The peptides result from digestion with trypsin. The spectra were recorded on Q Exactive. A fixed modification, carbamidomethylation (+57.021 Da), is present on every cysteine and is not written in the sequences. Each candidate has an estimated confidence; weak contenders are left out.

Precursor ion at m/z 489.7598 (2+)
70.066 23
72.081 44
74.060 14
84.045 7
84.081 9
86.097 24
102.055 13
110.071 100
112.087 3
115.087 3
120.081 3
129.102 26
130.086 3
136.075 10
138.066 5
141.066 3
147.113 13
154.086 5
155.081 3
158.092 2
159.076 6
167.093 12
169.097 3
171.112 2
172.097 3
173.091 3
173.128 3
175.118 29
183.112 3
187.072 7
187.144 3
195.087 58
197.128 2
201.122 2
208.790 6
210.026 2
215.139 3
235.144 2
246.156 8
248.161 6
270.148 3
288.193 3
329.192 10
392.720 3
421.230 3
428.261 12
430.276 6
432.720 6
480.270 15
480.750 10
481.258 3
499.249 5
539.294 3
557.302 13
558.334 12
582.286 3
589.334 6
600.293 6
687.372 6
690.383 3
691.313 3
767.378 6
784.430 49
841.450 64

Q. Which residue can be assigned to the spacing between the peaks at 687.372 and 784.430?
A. For a gap of 97.058, the match is proline (P), with residue mass 97.053.

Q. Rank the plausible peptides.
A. HGPEQAALR
Probability: 0.99
Other candidates: none

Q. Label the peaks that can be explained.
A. 70.066 = Imm-P, 84.045 = Imm-E-H2O, 86.097 = Imm-L/I, 102.055 = Imm-E, 110.071 = Imm-H, 112.087 = Imm-R-NH3, 155.081 = int. GP, 158.092 = y_1-NH3, 167.093 = a_2, 175.118 = y_1, 195.087 = b_2, 392.720 = y_7(2+), 421.230 = y_8(2+), 430.276 = y_4, 480.750 = p-H2O(2+), 558.334 = y_5, 687.372 = y_6, 691.313 = b_7, 784.430 = y_7, 841.450 = y_8

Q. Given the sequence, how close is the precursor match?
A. Expected m/z 489.7594; deviation +0.8 ppm.

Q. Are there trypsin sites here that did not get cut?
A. Count: 0.

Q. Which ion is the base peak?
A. What appears at m/z 110.071 is Imm-H, namely the immonium ion of histidine.

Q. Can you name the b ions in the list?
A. b2 and b7.